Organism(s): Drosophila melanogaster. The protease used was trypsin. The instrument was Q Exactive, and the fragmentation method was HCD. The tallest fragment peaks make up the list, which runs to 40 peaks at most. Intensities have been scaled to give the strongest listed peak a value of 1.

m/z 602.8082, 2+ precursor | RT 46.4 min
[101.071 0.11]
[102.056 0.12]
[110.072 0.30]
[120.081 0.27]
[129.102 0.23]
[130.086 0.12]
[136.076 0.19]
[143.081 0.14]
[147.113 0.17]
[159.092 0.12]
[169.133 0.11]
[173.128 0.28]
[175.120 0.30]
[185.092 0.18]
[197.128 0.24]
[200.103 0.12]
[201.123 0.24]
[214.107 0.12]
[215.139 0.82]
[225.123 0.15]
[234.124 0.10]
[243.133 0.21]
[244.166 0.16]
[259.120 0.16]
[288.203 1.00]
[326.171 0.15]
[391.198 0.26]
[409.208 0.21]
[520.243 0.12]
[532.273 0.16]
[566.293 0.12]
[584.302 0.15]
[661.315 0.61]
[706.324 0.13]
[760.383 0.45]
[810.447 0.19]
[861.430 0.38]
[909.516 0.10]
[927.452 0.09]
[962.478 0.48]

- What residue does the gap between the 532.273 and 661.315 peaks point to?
  With a residue mass of 129.043, glutamate (E) matches the gap of 129.042.

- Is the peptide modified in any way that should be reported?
  The answer is no.

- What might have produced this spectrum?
  ELTTVEEDIR
Est. probability: 0.99

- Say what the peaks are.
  {"a1": 102.056, "int(TV-28)": 173.128, "y1": 175.120, "int(TV)": 201.123, "a2": 215.139, "b2-18": 225.123, "b2": 243.133, "y2": 288.203, "b3-18": 326.171, "y4": 532.273, "y5": 661.315, "y6": 760.383, "y7": 861.430, "y8": 962.478}

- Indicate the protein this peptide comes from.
  AT01712p (Dmel\CG11125, Q6NMT8), residues 362 to 371.

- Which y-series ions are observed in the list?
  y1, y2, y4, y5, y6, y7 and y8.

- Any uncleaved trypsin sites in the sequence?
  Zero missed sites.